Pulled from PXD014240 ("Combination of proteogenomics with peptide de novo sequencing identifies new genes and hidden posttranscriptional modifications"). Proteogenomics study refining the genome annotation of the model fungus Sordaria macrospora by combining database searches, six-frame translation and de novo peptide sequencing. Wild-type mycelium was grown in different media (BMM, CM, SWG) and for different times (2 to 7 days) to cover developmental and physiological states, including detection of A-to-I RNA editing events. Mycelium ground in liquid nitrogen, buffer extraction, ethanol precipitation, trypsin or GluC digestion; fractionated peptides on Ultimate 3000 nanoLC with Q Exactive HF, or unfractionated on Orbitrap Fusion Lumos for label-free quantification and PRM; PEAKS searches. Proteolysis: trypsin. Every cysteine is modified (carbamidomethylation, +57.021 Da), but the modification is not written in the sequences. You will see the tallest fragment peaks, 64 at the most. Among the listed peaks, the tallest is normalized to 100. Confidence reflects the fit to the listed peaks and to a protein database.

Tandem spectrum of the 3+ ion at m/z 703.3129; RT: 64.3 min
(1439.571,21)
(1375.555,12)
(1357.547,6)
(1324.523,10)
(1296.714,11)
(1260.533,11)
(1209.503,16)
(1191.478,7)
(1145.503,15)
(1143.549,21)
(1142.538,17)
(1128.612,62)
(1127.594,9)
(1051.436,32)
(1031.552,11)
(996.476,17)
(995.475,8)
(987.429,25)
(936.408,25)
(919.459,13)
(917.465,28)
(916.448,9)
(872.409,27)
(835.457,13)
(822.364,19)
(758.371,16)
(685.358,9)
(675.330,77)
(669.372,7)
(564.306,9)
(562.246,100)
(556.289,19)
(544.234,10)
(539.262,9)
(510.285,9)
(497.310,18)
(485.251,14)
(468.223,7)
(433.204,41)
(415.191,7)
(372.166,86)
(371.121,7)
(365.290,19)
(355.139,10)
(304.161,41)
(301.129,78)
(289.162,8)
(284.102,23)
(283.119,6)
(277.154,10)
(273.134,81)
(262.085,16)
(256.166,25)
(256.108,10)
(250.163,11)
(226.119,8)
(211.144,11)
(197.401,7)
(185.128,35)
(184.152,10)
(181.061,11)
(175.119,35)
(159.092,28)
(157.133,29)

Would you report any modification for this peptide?
Yes. The peptide carries the following: oxidation on M13.

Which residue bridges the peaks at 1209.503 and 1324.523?
Peak-to-peak difference 115.020; matches aspartate (D), residue mass 115.027.

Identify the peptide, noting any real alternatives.
NWALALDDGTDNM[+15.9949]IEEER (99%)

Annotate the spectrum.
mz,ion
562.246,y4
372.166,b3
273.134,a2
301.129,b2
675.330,y5
304.161,y2
433.204,y3
185.128,int AL
175.119,y1
1051.436,y8
157.133,int AL-CO
159.092,immonium W
872.409,y7-CH4SO
936.408,y7
256.166,int ALA
284.102,b2-NH3
556.289,b5
822.364,y6
262.085,int NM[+15.9949]
758.371,y6-CH4SO
1209.503,y10
1145.503,y10-CH4SO
485.251,b4
1375.555,y12-CH4SO
1260.533,y11-CH4SO
1324.523,y11
544.234,y4-H2O
355.139,b3-NH3
539.262,b5-NH3
415.191,y3-H2O
468.223,b4-NH3
669.372,b6
283.119,b2-H2O